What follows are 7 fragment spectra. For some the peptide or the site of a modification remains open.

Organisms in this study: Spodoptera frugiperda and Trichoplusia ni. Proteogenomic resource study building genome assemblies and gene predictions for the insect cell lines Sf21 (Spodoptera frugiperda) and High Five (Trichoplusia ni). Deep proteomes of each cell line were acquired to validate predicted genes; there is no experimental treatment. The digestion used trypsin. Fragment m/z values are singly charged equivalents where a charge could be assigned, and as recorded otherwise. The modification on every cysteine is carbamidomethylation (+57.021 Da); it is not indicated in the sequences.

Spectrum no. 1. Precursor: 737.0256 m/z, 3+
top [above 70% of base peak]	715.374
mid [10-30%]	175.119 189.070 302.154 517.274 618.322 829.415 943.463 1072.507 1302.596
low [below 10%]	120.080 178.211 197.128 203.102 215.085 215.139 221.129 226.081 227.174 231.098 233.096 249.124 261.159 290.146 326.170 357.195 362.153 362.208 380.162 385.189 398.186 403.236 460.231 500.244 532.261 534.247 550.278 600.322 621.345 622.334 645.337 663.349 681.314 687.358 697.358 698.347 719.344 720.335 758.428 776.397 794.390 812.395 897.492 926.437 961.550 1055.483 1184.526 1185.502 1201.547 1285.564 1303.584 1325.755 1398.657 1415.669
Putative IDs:
1. MGLMTFLLTEENNPTNLDR	confident, 99%
Elemental formula: C94H153N25O32S2
Precursor error: -0.2 ppm
Bond coverage: 16 of 18
Precursor neutral mass: 2208.055 Da
Marked peaks:
- imm F, 120.080
- y1, 175.119
- b2, 189.070
- internal-LT-18, 197.128
- internal-TE-28, 203.102
- internal-MT-18, 215.085
- internal-LT, 215.139
- internal-TF-28, 221.129
- internal-TE, 231.098
- internal-MT, 233.096
- internal-TF, 249.124
- internal-FL, 261.159
- y2, 290.146
- b3, 302.154
- internal-MTF-18, 362.153
- internal-TFL, 362.208
- internal-MTF, 380.162
- y3, 403.236
- y4-17, 500.244
- y4, 517.274
- b5, 534.247
- y5, 618.322
- b6, 681.314
- y6-18, 697.358
- y6-17, 698.347
- y6, 715.374
- b7, 794.390
- y7-17, 812.395
- y7, 829.415
- y8-17, 926.437
- y8, 943.463
- y9-17, 1055.483
- y9, 1072.507
- y10-17, 1184.526
- y10, 1201.547
- y11-17, 1285.564
- y11, 1302.596
- y12-17, 1398.657
- y12, 1415.669

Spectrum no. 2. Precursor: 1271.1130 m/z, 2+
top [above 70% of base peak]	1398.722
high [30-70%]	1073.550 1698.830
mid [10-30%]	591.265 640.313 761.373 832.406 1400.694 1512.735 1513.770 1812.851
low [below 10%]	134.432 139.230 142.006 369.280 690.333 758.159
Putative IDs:
1. ELVMNAANGENPEVQLAAVQQCR	probable, 90%
Elemental formula: C104H173N33O37S2
Precursor error: +0.1 ppm
Bond coverage: 9 of 22
Precursor neutral mass: 2540.211 Da
Marked peaks:
- y4, 591.265
- b6-18, 640.313
- y5, 690.333
- y6, 761.373
- y7, 832.406
- y9, 1073.550
- y12, 1398.722
- y13, 1512.735
- y15, 1698.830
- y16, 1812.851

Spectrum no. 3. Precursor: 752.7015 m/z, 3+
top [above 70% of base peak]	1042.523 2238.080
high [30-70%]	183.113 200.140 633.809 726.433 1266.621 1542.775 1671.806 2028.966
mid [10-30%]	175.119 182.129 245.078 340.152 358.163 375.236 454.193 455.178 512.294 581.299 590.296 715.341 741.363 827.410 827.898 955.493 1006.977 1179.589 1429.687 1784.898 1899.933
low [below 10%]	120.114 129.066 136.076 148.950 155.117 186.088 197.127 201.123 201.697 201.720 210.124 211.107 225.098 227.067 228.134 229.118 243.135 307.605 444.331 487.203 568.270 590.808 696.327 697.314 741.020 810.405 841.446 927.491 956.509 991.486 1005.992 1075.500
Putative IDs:
1. QVEDIELYSHSNDTLHSLR	confident, 99%
Elemental formula: C96H150N28O35
Precursor error: +0.4 ppm
Bond coverage: 15 of 18
Precursor neutral mass: 2255.083 Da
Marked peaks:
- imm Y, 136.076
- y1, 175.119
- internal-SL-18, 183.113
- a2, 200.140
- internal-SL, 201.123
- b2-18, 210.124
- b2-17, 211.107
- internal-SH, 225.098
- internal-ED-18, 227.067
- b2, 228.134
- internal-VE, 229.118
- internal-IE, 243.135
- internal-ED, 245.078
- b3-17, 340.152
- internal-EDI, 358.163
- y3, 375.236
- b4-18, 454.193
- b4-17, 455.178
- internal-EDIE, 487.203
- y4, 512.294
- b5-17, 568.270
- y10-18^2, 581.299
- y10^2, 590.296
- y11^2, 633.809
- b6-18, 696.327
- b6-17, 697.314
- y12^2, 715.341
- y6, 726.433
- b7, 827.410
- y14-17^2, 827.898
- y7, 841.446
- y8, 955.493
- y17-18^2, 1005.992
- y9, 1042.523
- y10, 1179.589
- y11, 1266.621
- y12, 1429.687
- y13, 1542.775
- y14, 1671.806
- y15, 1784.898
- y16, 1899.933
- y17, 2028.966

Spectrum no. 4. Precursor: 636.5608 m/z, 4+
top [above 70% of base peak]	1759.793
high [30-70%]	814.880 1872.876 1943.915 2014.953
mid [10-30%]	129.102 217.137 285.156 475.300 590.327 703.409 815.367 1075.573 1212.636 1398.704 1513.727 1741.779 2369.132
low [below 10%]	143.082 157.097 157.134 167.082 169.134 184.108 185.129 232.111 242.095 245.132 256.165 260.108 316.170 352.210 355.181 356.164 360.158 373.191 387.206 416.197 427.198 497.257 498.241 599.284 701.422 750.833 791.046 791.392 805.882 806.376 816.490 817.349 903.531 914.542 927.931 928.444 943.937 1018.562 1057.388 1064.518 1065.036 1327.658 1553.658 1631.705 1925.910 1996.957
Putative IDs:
1. GVQMIAALMDDADHGDSLLDATRK	confident, 99%
Elemental formula: C105H175N31O38S2
Precursor error: -0.6 ppm
Bond coverage: 19 of 23
Precursor neutral mass: 2542.214 Da
Marked peaks:
- a2, 129.102
- internal-AA, 143.082
- b2, 157.097
- internal-IA-28, 157.134
- internal-IA, 185.129
- internal-MI-28, 217.137
- internal-QM-28, 232.111
- internal-MI, 245.132
- internal-IAA, 256.165
- internal-QM, 260.108
- b3, 285.156
- internal-MIA, 316.170
- y6^2, 352.210
- internal-LMD, 360.158
- internal-QMI, 373.191
- internal-MIAA, 387.206
- b4, 416.197
- y4, 475.300
- y5, 590.327
- y6, 703.409
- y15-18^2, 805.882
- y15^2, 814.880
- y7, 816.490
- y8, 903.531
- y17-18^2, 927.931
- y9, 1018.562
- y20^2, 1064.518
- y10, 1075.573
- y11, 1212.636
- y12, 1327.658
- y13, 1398.704
- y14, 1513.727
- y16-18, 1741.779
- y16, 1759.793
- y17, 1872.876
- y18-18, 1925.910
- y18, 1943.915
- y19-18, 1996.957
- y19, 2014.953
- y22-18, 2369.132

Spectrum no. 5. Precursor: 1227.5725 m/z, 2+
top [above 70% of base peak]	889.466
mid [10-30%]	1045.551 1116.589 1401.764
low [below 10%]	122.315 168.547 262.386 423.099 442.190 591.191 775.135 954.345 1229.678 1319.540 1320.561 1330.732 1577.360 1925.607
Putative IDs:
1. DSLECM[+15.9949]DSVATLAGVPNTELTSK	probable, 90%
Elemental formula: C100H168N26O41S2
Precursor error: +0.1 ppm
Bond coverage: 6 of 22
Precursor neutral mass: 2453.130 Da
Marked peaks:
- internal-CM[+15.9949]D, 423.099
- y8, 889.466
- y10, 1045.551
- y11, 1116.589
- y12, 1229.678
- b12-18, 1320.561
- y13, 1330.732
- y14, 1401.764

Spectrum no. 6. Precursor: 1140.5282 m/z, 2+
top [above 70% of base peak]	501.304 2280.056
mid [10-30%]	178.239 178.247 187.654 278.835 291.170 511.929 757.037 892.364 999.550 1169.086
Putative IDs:
1. GSSPGGQHNEGDGTPVSGSAPLGSK	possible, 60%
Precursor neutral mass: 2279.042 Da
Marked peaks:
- y3, 291.170
- y5, 501.304
- y11, 999.550
- parent, 2280.056

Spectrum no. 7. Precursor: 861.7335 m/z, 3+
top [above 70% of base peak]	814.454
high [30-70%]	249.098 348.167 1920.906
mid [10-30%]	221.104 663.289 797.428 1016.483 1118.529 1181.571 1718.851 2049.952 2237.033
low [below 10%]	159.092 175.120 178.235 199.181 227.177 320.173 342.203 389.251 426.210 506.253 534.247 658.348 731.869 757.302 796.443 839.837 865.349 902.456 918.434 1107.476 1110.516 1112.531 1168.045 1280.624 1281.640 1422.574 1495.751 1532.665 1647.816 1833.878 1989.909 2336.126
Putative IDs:
1. [-17.0265]-QHVWESDANAFSVAEDPRGDTLR	confident, 99%
Elemental formula: C111H163N33O39
Precursor error: +0.0 ppm
Bond coverage: 11 of 22
Precursor neutral mass: 2582.179 Da
Marked peaks:
- imm W, 159.092
- y1, 175.120
- a2, 221.104
- b2, 249.098
- a3, 320.173
- b3, 348.167
- y3, 389.251
- internal-DPRG, 426.210
- a4, 506.253
- b4, 534.247
- b5, 663.289
- y13^2, 731.869
- y7-18, 796.443
- y7-17, 797.428
- y7, 814.454
- b7, 865.349
- y19-18^2, 1016.483
- y10-17, 1112.531
- y20^2, 1118.529
- y21^2, 1168.045
- y15, 1647.816
- y16, 1718.851
- y17, 1833.878
- y18, 1920.906
- y19, 2049.952